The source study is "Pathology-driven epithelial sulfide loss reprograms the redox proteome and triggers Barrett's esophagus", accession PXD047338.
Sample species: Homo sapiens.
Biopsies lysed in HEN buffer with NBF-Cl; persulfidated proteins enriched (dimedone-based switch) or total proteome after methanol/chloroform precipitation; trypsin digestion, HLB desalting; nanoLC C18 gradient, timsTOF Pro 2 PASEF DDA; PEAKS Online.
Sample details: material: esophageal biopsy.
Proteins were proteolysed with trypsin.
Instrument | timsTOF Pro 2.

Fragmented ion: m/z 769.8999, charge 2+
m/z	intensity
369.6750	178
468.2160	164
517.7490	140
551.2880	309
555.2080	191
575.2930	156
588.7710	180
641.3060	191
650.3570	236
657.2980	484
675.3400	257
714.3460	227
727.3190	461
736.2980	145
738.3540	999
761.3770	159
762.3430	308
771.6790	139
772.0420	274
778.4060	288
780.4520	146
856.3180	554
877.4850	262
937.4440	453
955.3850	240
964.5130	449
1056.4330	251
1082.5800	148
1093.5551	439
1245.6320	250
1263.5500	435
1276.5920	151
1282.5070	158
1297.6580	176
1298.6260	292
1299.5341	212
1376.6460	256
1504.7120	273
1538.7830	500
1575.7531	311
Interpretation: IQGFESVQVTQFR (99%)
Theoretical neutral mass: 1537.7889 Da; Intensity explained: 25%; Bond coverage: 7 of 12; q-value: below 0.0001; Protein: Adhesion G-protein coupled receptor F1 (ADGRF1, Q5T601); Residues: 192-204; Residues the ladder does not order: I1-Q2, G3-F4, T10-R13
Annotation:
ion	m/z
y4	551.2880
y5	650.3570
b7	761.3770
y6	778.4060
y7	877.4850
y8	964.5130
y9	1093.5551
y11	1297.6580
precursor	1538.7830